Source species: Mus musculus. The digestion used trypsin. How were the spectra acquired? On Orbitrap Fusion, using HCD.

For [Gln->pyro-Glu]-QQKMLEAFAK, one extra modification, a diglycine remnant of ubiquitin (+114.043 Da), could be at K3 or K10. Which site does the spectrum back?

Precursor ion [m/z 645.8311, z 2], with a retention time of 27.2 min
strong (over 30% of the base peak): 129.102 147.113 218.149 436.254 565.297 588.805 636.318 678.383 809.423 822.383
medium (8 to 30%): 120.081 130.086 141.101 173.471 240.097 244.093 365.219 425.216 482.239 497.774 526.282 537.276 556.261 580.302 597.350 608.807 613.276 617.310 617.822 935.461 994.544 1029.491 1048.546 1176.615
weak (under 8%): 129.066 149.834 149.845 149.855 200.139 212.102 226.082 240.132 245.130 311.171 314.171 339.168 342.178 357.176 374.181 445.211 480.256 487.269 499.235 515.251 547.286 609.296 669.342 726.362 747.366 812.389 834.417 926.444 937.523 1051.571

The modified residue is K3: [Gln->pyro-Glu]-QQK[GG]MLEAFAK. K3 fits y(5) at 565.297, y(6) at 678.383 and y(7) at 809.423; the alternative, K10, fails to.

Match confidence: 99%
Peak annotations:
mz,ion
120.081,imm. F
129.102,y(1)-H2O
130.086,y(1)-NH3
147.113,y(1)
200.139,y(2)-H2O
212.102,a(2)
218.149,y(2)
240.097,b(2)
245.130,int ML
314.171,int LEA
365.219,y(3)
436.254,y(4)
445.211,int MLEA
482.239,b(3)
487.269,int K[GG]ML
526.282,y(8) 2+
547.286,y(5)-H2O
565.297,y(5)
613.276,b(4)
678.383,y(6)
726.362,b(5)
809.423,y(7)
926.444,b(7)
1051.571,y(8)